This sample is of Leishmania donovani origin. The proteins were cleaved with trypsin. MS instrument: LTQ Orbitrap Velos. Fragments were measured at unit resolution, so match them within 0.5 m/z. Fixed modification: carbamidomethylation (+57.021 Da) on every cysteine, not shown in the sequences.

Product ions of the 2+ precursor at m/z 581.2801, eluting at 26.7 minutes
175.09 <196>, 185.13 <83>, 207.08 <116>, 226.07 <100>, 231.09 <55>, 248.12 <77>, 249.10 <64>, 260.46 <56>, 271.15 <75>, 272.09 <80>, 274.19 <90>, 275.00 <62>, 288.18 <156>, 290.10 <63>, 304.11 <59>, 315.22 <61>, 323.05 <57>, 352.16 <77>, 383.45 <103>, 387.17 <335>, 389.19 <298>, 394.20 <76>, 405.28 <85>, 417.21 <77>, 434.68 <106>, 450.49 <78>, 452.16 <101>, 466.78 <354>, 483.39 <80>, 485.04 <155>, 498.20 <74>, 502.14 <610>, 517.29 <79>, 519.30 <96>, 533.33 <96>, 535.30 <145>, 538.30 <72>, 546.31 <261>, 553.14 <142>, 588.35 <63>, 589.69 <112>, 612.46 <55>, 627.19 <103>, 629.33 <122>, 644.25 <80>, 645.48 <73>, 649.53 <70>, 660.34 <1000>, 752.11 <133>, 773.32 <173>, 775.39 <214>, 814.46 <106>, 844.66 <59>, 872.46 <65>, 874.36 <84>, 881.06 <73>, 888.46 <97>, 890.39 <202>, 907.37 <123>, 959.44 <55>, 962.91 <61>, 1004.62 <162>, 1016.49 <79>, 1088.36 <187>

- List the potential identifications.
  {"RDDDAAETIR": "very high, 99%"}

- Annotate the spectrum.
  175.09 = y1; 271.15 = y2-NH3; 272.09 = b2; 288.18 = y2; 387.17 = b3; 389.19 = y3; 485.04 = b4-NH3; 502.14 = b4; 627.19 = b6-NH3; 644.25 = b6; 660.34 = y6; 773.32 = b7; 775.39 = y7; 872.46 = y8-H2O; 874.36 = b8; 890.39 = y8; 959.44 = a9

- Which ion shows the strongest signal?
  At m/z 660.34: y6, corresponding to the last 6 residues (AAETIR), charge 1+.